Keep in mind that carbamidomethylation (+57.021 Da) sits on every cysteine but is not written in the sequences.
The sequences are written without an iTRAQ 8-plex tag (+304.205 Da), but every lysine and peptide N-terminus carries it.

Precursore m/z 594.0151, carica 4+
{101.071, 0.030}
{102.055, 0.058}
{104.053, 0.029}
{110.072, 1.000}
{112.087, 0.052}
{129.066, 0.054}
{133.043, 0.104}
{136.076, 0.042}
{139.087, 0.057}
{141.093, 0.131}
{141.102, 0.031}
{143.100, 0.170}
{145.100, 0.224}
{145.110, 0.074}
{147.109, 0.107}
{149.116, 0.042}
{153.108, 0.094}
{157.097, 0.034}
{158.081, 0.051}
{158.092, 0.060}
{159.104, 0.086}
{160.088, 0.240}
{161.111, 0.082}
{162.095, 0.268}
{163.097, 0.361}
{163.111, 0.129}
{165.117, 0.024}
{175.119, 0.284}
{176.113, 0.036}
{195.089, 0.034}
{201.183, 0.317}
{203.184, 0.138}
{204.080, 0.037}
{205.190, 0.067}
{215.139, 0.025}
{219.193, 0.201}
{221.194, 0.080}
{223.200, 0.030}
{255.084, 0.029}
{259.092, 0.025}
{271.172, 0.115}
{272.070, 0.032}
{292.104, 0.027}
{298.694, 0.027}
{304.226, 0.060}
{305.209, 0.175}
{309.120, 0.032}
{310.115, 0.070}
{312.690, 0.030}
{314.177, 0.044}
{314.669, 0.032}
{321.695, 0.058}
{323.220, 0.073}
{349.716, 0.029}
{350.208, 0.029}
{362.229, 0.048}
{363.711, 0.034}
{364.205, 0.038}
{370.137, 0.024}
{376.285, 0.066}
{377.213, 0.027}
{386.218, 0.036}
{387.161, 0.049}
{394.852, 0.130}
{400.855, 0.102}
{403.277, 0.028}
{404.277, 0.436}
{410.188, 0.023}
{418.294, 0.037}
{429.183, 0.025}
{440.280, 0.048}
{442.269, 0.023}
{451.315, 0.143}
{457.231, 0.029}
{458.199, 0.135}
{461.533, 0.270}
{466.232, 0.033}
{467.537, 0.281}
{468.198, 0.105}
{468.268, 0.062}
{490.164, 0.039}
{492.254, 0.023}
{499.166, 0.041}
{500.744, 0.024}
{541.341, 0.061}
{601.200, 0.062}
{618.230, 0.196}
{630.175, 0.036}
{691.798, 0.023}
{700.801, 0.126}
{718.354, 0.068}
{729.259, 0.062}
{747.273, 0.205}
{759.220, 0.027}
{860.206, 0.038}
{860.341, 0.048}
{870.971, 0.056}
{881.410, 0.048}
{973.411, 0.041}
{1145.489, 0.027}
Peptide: VHTECCHGDLLECADD[-18.0106]R
Reliability: uncertain
Runners-up: VHTECCHGDLLECAD[-18.0106]DR - uncertain
Protein match: Albumin (ALB, P02768) | Protein positions: 265-281
Assigned peaks, taking the likeliest candidate:
102.055,imm(E)
110.072,imm(H)
112.087,imm(R-NH3)
133.043,imm(C(cam))
158.092,y1-NH3
175.119,y1
271.172,b2(2+)
310.115,int HGD
312.690,b3-H2O(2+)
321.695,b3(2+)
370.137,y3-NH3
376.285,a1
377.213,b4-H2O(2+)
386.218,b4(2+)
387.161,y3
404.277,b1
410.188,b7(3+)
457.231,b5-H2O(2+)
458.199,y4
466.232,b5(2+)
467.537,b9(3+)
541.341,b2
601.200,y5-NH3
618.230,y5
691.798,b9-H2O(2+)
700.801,b9(2+)
729.259,y6-H2O
747.273,y6
1145.489,y10

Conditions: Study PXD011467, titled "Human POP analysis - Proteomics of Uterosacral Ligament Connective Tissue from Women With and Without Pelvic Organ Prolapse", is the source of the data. Biological source: Homo sapiens. Sample conditions: material: uterosacral ligament connective tissue. Protein digestion was performed with trypsin. The spectra were recorded on Q Exactive.